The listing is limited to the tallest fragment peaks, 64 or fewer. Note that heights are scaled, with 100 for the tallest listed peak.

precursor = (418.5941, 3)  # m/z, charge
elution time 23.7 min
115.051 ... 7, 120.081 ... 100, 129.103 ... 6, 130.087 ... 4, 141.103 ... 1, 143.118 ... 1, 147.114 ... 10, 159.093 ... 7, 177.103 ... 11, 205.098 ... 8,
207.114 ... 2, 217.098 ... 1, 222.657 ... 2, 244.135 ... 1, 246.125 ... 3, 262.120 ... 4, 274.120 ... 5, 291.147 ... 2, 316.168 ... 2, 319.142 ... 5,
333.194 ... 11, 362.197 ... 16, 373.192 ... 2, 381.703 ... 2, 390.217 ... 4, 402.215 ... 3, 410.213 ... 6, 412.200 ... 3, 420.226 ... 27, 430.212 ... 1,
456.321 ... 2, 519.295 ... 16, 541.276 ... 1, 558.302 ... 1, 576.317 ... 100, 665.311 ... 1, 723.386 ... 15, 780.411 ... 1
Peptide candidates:
  LWQKELPVLK	0.60
Ion assignments:
115.051 ... 7 [none], 120.081 ... 100 [none], 129.103 ... 6 [y1-H2O], 130.087 ... 4 [y1-NH3], 141.103 ... 1 [none], 143.118 ... 1 [none], 147.114 ... 10 [y1], 159.093 ... 7 [immonium W], 177.103 ... 11 [none], 205.098 ... 8 [none],
207.114 ... 2 [none], 217.098 ... 1 [none], 222.657 ... 2 [none], 244.135 ... 1 [none], 246.125 ... 3 [none], 262.120 ... 4 [none], 274.120 ... 5 [none], 291.147 ... 2 [none], 316.168 ... 2 [none], 319.142 ... 5 [none],
333.194 ... 11 [none], 362.197 ... 16 [none], 373.192 ... 2 [none], 381.703 ... 2 [none], 390.217 ... 4 [none], 402.215 ... 3 [none], 410.213 ... 6 [b3-H2O], 412.200 ... 3 [none], 420.226 ... 27 [none], 430.212 ... 1 [none],
456.321 ... 2 [y4], 519.295 ... 16 [none], 541.276 ... 1 [none], 558.302 ... 1 [none], 576.317 ... 100 [none], 665.311 ... 1 [none], 723.386 ... 15 [none], 780.411 ... 1 [none]
Probable co-eluting peptide: GGFGVSWK, 2+, precursor 419.22. Ions: b2 at 115.05, b3 at 262.12, b4 at 319.14, y2 at 333.19, y3 at 420.23, y4 at 519.30, y5 at 576.32, y6 at 723.39

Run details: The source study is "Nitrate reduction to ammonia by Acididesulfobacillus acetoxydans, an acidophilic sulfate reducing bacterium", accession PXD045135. The sample was prepared from Acididesulfobacillus acetoxydans. Experimental condition: strain: DSM 29876; material: cells; medium: anoxic basal medium with glycerol and yeast extract; time: mid-exponential phase; treatment: nitrate as electron acceptor (20 mM nitrate). Protein digestion was performed with trypsin. Measured on Orbitrap Exploris 480 (HCD).